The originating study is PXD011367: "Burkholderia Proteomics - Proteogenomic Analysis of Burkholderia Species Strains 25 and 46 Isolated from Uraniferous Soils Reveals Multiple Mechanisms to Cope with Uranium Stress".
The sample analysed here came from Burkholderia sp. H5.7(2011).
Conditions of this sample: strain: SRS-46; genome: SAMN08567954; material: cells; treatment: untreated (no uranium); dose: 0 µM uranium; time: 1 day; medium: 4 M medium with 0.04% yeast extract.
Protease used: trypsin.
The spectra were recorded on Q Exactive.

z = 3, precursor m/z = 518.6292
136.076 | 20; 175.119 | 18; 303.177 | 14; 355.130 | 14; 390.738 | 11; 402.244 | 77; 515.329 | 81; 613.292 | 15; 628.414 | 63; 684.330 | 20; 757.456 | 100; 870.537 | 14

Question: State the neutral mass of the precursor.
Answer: From (m/z − 1.00728) × 3 we get 1552.866 Da.

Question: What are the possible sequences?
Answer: DGALQQAIELIVQR, probability 99%

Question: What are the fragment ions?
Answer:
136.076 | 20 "?"; 175.119 | 18 "y_1"; 303.177 | 14 "y_2"; 355.130 | 14 "?"; 390.738 | 11 "?"; 402.244 | 77 "y_3"; 515.329 | 81 "y_4"; 613.292 | 15 "b_6"; 628.414 | 63 "y_5"; 684.330 | 20 "b_7"; 757.456 | 100 "y_6"; 870.537 | 14 "y_7"

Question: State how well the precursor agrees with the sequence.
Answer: Error +5.4 ppm vs. calculated m/z 518.6264.